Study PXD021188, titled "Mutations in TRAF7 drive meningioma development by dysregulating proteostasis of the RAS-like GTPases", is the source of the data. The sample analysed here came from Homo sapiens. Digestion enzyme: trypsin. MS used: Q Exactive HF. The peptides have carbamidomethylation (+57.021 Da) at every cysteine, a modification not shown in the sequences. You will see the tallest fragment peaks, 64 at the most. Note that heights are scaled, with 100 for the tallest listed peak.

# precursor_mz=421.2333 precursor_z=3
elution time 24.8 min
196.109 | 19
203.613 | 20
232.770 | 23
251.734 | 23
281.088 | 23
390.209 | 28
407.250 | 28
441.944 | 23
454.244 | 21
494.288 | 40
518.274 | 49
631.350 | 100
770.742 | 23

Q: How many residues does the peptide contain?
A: Length: 10 residues.

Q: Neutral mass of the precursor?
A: 1260.678 Da [(m/z − 1.00728) × 3].

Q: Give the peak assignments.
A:
390.209	y3
518.274	y4
407.250	b3
494.288	b4
631.350	b5

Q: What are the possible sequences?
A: RLHSHLQSQR
Conf.: 99%

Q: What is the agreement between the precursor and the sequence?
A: m/z (calc) = 421.2339; error = -1.5 ppm.

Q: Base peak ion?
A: The signal at m/z 631.350 is annotated b5: the first 5 residues (RLHSH), charge 1+.

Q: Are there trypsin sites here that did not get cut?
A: The sequence shows 1: after R1.